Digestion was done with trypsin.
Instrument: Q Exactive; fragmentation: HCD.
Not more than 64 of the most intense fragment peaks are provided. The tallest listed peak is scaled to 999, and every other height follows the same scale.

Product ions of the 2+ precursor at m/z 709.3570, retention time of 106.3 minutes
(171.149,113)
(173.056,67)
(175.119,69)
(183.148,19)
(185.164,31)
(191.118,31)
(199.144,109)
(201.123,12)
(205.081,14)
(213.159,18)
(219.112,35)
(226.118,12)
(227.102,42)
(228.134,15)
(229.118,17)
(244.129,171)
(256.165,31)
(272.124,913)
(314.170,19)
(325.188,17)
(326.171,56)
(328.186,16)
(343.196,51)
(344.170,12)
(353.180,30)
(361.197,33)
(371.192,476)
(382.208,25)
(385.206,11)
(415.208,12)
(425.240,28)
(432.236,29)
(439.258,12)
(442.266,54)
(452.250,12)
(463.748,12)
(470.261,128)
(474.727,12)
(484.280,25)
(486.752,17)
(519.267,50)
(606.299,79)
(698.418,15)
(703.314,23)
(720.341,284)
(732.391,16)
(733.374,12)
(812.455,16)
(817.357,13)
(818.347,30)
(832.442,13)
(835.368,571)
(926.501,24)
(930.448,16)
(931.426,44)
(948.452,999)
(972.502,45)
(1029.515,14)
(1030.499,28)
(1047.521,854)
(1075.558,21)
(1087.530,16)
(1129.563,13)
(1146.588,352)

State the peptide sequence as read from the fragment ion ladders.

The precursor ion (m/z 709.3570, charge 2+) has a neutral mass of 1416.699 Da.

For the y series, read from the C-terminus and start from water plus a proton (19.018):
y1 175.119: +156.101 = R
y2 361.197: +186.078 = W
y3 432.236: +71.039 = A
y4 519.267: +87.031 = S
y5 606.299: +87.032 = S
y6 720.341: +114.042 = N
y7 835.368: +115.027 = D
y8 948.452: +113.084 = L/I
y9 1047.521: +99.069 = V
y10 1146.588: +99.067 = V
From the last y ion to the whole peptide (MH+): 271.12 = a gap that may be D + R (this step gives no order)

From the N-terminus, the b series, with one proton (1.007) as its origin:
b2 173.056: +172.049 = a gap that may be D + G (this step gives no order)
b3 272.124: +99.068 = V
b4 371.192: +99.068 = V
b5 470.261: +99.069 = V

Sequence with mass gaps: <172.049>VVVLDNSSAWR. L = Leu or Ile.

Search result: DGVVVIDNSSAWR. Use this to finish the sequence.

172.049 Da is DG, whose residues add up to 172.048.
Peptide mass: 1416.700 Da (calculated).

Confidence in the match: 0.99
Peak labels: 175.12: y1, 361.20: y2, 432.24: y3, 519.27: y4, 606.30: y5, 720.34: y6, 835.37: y7, 948.45: y8, 474.73: y8++, 1047.52: y9, 1146.59: y10, 173.06: b2, 272.12: b3, 371.19: b4, 470.26: b5, 344.17: y2-NH3, 415.21: y3-NH3, 703.31: y6-NH3, 817.36: y7-H2O, 818.35: y7-NH3, 930.45: y8-H2O, 931.43: y8-NH3, 1029.52: y9-H2O, 1030.50: y9-NH3, 1129.56: y10-NH3, 353.18: b4-H2O, 452.25: b5-H2O, 244.13: a3, 343.20: a4, 442.27: a5, 171.15: internal VV-CO, 185.16: internal VI-CO, 199.14: internal VV, 201.12: internal ID-CO, 213.16: internal VI, 229.12: internal ID, 256.17: internal GVV, 328.19: internal VID